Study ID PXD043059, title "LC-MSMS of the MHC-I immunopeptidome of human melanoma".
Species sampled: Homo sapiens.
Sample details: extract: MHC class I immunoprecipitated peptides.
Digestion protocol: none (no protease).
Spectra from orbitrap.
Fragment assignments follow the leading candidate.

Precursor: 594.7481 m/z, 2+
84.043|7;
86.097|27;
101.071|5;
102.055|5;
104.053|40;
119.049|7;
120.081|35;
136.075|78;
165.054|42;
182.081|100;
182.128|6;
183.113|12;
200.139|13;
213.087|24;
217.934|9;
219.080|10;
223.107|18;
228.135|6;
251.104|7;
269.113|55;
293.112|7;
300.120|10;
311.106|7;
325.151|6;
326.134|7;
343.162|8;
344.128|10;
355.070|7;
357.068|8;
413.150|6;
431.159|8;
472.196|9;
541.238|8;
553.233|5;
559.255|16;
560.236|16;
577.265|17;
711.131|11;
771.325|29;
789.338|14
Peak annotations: 182.081: y1; 269.113: y2; 228.135: b2; 343.162: b3; 577.265: b5; 789.338: b7; 251.104: y2-18; 325.151: b3-18; 326.134: b3-17; 559.255: b5-18; 560.236: b5-17; 771.325: b7-18; 101.071: a1; 200.139: a2; 213.087: internal PD; 219.080: internal MS; 300.120: internal SPD; 344.128: internal PDM; 431.159: internal SPDM; 84.043: imm Q-17; 104.053: imm M; 120.081: imm F; 136.075: imm Y
Matches:
  QVDFSPDMSY (confident, 99%)
PTMs: none; Formula: C52H73N11O19S; Theoretical neutral mass: 1187.4805 Da; Share of listed intensity explained: 73%; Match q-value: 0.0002; Protein match: Pre-mRNA-processing factor 17 (CDC40, O60508); Protein positions: 513-522; Observed mass: 1187.482 Da